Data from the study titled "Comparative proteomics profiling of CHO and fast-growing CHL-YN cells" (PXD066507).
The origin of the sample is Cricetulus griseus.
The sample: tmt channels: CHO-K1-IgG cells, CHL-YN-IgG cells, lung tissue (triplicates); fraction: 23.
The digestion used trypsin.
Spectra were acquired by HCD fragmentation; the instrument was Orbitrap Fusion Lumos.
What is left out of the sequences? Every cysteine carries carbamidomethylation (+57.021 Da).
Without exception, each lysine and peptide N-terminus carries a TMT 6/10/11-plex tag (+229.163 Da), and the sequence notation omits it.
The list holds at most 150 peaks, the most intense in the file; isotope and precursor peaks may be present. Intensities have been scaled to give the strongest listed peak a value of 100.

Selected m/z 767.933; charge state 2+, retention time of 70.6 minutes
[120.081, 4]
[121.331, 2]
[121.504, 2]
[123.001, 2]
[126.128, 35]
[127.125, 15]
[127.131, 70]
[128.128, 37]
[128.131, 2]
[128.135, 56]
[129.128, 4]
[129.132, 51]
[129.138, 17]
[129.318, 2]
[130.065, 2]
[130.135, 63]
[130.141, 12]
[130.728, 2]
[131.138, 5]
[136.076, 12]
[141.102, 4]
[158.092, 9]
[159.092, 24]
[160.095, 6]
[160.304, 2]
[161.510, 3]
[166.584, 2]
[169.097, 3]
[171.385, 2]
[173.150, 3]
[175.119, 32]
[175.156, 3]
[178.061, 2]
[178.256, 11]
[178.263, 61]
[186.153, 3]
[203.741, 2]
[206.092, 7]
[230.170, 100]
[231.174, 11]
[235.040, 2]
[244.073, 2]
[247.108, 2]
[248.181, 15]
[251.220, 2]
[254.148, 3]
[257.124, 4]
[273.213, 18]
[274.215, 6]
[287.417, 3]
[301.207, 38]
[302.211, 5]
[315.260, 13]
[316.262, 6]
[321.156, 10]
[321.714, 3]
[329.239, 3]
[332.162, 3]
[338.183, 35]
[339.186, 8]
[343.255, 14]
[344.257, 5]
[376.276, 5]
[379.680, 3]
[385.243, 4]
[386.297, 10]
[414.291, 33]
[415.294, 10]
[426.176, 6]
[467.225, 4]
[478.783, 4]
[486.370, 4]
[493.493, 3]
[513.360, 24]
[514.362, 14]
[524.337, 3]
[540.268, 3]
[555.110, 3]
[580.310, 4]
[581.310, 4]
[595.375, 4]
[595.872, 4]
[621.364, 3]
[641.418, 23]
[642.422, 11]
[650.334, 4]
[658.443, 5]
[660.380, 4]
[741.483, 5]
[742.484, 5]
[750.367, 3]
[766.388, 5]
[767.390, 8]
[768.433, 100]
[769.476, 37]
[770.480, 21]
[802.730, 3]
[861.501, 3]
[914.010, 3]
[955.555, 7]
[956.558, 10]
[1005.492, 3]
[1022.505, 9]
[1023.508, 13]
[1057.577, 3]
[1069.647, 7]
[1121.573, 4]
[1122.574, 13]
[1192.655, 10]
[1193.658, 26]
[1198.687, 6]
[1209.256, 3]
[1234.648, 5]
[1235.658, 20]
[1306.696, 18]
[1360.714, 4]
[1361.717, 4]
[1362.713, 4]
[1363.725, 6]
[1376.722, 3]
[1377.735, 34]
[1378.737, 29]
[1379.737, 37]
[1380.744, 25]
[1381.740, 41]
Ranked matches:
1) ALVQQWLEYR (0.99)
Modified residues: only the fixed ones; Matched intensity: 52%; Bond coverage: 8 of 9; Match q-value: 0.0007; Order taken from the database: Q5-W6
Assigned peaks: 175.119 y1 | 338.183 y2 | 467.225 y3 | 580.310 y4 | 1022.505 y7 | 1121.573 y8 | 1234.648 y9 | 301.207 b1 | 414.291 b2 | 513.360 b3 | 641.418 b4 | 955.555 b6 | 158.092 y1-NH3 | 321.156 y2-NH3 | 273.213 a1 | 386.297 a2 | 136.076 imm(Y) | 159.092 imm(W) | 230.170 tag ion | 126.128 reporter | 127.125 reporter | 127.131 reporter | 128.128 reporter | 128.131 reporter | 128.135 reporter | 129.128 reporter | 129.132 reporter | 129.138 reporter | 130.135 reporter | 130.141 reporter | 131.138 reporter | 160.095 imm(W)+i | 231.174 tag ion+i | 274.215 a1+i | 302.211 b1+i | 339.186 y2+i | 415.294 b2+i | 514.362 b3+i | 642.422 b4+i